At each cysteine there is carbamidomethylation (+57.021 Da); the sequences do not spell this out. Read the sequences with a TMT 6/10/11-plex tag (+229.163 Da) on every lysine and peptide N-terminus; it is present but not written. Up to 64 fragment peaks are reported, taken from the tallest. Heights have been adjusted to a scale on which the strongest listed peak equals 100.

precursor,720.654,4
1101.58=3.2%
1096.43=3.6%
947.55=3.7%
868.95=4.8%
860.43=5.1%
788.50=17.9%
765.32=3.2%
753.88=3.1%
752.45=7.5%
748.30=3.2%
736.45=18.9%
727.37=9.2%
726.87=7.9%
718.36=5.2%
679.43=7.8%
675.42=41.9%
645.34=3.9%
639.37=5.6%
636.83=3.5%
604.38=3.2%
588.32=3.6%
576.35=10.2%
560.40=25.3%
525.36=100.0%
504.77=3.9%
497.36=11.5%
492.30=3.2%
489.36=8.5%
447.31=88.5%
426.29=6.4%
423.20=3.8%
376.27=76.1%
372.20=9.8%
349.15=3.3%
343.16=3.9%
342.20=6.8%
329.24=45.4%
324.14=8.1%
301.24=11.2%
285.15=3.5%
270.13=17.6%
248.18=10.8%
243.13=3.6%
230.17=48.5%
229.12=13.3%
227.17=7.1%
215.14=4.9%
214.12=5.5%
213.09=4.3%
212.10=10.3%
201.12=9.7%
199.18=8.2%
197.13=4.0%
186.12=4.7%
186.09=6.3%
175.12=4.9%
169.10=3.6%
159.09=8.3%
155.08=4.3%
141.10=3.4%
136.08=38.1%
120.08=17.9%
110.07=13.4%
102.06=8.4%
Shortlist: {"VPVPGGPNNNNYANVELIIDIAK": "weak", "VPVPGGPNNNNYANVELILDIAK": "weak"}
Mass alone cannot separate the I and L versions.
Neutral mass: 2878.587 Da
Labelled peaks, taking the likeliest candidate:
376.27	y1 +K
447.31	y2 +A
560.40	y3 +I
675.42	y4 +D
788.50	y5 +I
329.24	b1 +V
426.29	b2 +P
525.36	b3 +V
679.43	b5 +PG
736.45	b6 +G
947.55	b8 +PN
301.24	a1
497.36	a3
155.08	internal-PG
186.09	internal-AN
186.12	internal-NV-CO
197.13	internal-PV
199.18	internal-LI-CO
201.12	internal-VE-CO
212.10	internal-PN
214.12	internal-NV
215.14	internal-EL-CO
227.17	internal-LI
229.12	internal-VE
243.13	internal-EL
285.15	internal-ANV
342.20	internal-VEL
343.16	internal-NVE
349.15	internal-NYA
423.20	internal-PGGPN
102.06	immonium E
136.08	immonium Y
230.17	whole tag

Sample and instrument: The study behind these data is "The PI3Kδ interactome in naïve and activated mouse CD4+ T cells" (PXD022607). The sample derives from Mus musculus. Experimental condition: material: CD4+ T cell blasts; extract: streptavidin affinity purification; mixed: p110δ-AviTag vs control pull-down, unstimulated vs TCR-stimulated. The protein sample was treated with trypsin for digestion. The instrument in this experiment was Q Exactive Plus; ions were fragmented by HCD.